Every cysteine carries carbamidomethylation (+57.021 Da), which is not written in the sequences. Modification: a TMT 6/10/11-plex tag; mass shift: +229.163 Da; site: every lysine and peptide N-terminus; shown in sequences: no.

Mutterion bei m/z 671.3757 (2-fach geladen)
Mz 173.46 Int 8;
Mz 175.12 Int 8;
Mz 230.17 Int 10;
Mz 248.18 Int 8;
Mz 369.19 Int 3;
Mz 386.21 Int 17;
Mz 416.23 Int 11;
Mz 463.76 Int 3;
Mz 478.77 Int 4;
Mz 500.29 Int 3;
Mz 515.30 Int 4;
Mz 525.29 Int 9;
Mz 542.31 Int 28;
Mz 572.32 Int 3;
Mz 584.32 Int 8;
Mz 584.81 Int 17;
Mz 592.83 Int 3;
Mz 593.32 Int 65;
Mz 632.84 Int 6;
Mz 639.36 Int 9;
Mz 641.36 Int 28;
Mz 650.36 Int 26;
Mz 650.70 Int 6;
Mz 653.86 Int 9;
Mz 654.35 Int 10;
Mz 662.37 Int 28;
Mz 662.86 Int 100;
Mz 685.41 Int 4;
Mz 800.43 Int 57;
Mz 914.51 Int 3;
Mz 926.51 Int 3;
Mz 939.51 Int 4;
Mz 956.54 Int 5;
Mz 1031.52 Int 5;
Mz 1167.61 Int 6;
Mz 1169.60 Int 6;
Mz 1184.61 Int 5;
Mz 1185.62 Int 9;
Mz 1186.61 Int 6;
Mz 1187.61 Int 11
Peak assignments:
175.12	y1
230.17	tag ion
369.19	y3-NH3
386.21	y3
416.23	b2
463.76	y8++
478.77	b7++
515.30	b3
525.29	y4-NH3
542.31	y4
572.32	b4
584.32	b9++
662.37	p-H2O++
662.86	p-NH3++
685.41	b5
800.43	b6
926.51	y8
939.51	b7-NH3
956.54	b7
Interpretation: GEVGLDRPNR (prob. 99%)
Molecular formula: C53[13C]4H97N18[15N]O18
Mass error: +0.4 ppm
From protein: Trehalase (CTHT_0062430, G0SE50)
Location: 616-625
Species: Chaetomium thermophilum
Precursor neutral mass: 1340.737 Da
Order not shown by the fragments: G1-E2, P8-N9

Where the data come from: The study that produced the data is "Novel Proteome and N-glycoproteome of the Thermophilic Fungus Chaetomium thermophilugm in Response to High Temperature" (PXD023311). Species sampled: Thermochaetoides thermophila. Experimental condition: strain: CGMCC 3.17990; material: mycelium; medium: CCM medium; time: 3 days growth; temperature: 30, 50 and 55 °C mixed in one TMT set; fraction: 14. Proteins were cut into peptides with trypsin. How were the spectra acquired? On Q Exactive Plus, using HCD.